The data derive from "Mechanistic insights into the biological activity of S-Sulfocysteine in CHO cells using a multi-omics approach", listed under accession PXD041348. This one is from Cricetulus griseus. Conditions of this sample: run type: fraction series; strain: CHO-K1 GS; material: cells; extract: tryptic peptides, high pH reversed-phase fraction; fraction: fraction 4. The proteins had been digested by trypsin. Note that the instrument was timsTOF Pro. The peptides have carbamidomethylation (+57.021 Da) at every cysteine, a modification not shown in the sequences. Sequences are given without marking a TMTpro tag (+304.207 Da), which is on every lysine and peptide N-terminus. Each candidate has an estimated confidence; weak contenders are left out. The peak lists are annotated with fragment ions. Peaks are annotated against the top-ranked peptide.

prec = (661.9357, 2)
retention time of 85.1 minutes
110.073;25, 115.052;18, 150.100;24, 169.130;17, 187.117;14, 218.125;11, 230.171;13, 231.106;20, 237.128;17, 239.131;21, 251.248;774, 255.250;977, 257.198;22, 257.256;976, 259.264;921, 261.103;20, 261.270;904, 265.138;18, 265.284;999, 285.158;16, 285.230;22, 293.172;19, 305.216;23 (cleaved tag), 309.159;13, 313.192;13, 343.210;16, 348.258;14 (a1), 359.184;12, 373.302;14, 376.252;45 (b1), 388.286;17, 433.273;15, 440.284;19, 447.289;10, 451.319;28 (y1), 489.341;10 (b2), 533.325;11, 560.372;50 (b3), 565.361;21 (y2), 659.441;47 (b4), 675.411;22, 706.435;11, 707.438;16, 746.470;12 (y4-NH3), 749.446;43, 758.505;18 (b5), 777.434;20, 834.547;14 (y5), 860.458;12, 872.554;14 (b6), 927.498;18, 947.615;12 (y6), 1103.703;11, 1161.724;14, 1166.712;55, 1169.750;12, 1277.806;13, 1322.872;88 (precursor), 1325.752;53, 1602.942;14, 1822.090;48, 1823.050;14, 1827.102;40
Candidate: AIAVVNK 90%
Mods: only the fixed ones
Formula: C48[13C]14H109N11[15N]4O15
Calculated mass: 1321.8579 Da
Error: -0.8 ppm
Matched intensity: 6%
Cleavages seen: 6 of 6
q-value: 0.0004